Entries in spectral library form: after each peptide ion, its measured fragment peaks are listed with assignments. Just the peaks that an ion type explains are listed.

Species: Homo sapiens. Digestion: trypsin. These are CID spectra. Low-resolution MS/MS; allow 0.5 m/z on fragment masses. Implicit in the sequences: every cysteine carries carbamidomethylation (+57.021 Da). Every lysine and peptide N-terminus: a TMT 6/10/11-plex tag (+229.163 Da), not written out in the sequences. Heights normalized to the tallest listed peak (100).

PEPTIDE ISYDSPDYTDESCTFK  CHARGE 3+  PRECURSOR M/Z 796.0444
376.22	100 = y1
377.22	24 = y1 isotope
523.30	85 = y2
524.31	27 = y2 isotope
585.93	26 = b8^2
593.24	16 = b3
624.29	63 = y3
625.32	29 = y3 isotope
690.75	30 = y9^2
708.27	35 = b4
709.29	20 = b4 isotope
749.32	23 = b11-H2O^2
758.72	43 = b11^2
784.67	98 = y4
787.47	66 = y11-H2O^2
802.16	35 = b12^2
871.37	28 = y5
932.60	23 = b14^2
997.11	66 = b15-H2O^2
1170.33	18 = b8
How sure: 99%